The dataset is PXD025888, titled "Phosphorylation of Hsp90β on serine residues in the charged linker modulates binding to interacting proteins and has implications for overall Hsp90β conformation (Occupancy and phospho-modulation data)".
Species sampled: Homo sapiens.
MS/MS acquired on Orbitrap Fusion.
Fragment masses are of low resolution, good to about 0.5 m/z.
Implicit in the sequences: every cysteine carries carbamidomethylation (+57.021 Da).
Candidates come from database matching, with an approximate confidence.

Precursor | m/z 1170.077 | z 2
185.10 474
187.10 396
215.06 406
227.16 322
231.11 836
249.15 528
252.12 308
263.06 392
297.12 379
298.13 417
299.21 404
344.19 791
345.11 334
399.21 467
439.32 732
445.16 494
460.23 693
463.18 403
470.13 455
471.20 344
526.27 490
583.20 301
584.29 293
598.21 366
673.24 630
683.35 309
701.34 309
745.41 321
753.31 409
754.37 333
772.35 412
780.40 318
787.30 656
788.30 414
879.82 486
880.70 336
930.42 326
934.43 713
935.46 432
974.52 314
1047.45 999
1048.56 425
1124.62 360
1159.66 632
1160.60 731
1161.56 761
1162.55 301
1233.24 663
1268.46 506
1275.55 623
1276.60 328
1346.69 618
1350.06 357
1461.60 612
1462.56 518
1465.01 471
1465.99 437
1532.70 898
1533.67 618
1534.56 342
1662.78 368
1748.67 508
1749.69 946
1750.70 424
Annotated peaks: 1047.45 -> y8, 1532.70 -> y13, 344.19 -> b3-H2O, 439.32 -> y3, 1160.60 -> y9, 934.43 -> y7, 787.30 -> y6, 673.24 -> y5, 1275.55 -> y10, 1346.69 -> y11, 1533.67 -> y13 13C, 1461.60 -> y12, 249.15 -> b2, 1462.56 -> y12 13C, 1748.67 -> y15, 445.16 -> b4-H2O, 526.27 -> y4, 935.46 -> y7 13C, 1048.56 -> y8 13C, 788.30 -> y6 13C, 463.18 -> b4, 1276.60 -> y10 13C
Likeliest peptide: FTLTQSEADADILFNFSHFK(+8.01)
Assignment confidence: 0.99
Runners-up: nothing close
Calculated mass: 2338.1361 Da; Backbone bonds with an ion: 14 of 19; Species: Homo sapiens